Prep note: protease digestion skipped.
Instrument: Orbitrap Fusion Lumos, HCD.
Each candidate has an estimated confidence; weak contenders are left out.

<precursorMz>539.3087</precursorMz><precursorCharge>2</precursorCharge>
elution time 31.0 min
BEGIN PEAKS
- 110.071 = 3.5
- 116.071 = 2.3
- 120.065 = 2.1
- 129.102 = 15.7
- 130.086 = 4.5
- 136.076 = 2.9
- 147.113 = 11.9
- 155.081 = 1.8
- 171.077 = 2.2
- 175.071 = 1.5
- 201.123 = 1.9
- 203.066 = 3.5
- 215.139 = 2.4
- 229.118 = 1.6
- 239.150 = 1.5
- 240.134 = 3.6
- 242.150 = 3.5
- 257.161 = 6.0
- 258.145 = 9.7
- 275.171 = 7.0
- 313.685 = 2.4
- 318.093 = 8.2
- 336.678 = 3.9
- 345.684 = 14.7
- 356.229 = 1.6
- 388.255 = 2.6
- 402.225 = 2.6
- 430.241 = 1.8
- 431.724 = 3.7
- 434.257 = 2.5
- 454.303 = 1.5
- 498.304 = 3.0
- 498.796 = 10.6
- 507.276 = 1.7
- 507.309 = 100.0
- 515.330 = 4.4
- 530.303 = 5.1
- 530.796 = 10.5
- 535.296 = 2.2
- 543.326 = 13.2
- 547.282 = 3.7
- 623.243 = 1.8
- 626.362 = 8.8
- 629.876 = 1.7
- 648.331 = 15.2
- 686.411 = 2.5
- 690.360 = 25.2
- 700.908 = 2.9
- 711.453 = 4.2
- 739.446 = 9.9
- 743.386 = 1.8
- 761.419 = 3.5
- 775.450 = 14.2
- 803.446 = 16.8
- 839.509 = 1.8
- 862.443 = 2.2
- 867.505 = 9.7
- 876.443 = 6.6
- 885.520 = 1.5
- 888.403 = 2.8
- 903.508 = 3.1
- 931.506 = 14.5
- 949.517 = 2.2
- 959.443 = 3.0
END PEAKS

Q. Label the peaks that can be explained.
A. y(1) = 147.113 | y(2) = 275.171 | y(3) = 388.255 | y(4) = 535.296 | b(4) = 430.241 | b(5) = 543.326 | b(6) = 690.360 | b(6)^2 = 345.684 | b(7) = 803.446 | b(7)^2 = 402.225 | b(8) = 931.506 | y(1)-H2O = 129.102 | y(1)-NH3 = 130.086 | y(2)-H2O = 257.161 | y(2)-NH3 = 258.145 | b(6)-CH4SO = 626.362 | b(6)-H2O^2 = 336.678 | b(7)-CH4SO = 739.446 | b(8)-CH4SO = 867.505 | a(5) = 515.330 | a(7) = 775.450 | a(8) = 903.508 | prec-CH4SO^2 = 507.309 | prec-H2O^2 = 530.303 | prec-NH3^2 = 530.796

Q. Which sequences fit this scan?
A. RTATIM[Oxidation]IQK, probability 99%

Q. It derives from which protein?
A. Unconventional myosin-Vb (MYO5B, Q9ULV0), residues 765 to 773.

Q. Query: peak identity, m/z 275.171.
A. m/z 275.171, ion y(2), the last 2 residues (QK), charge 1+.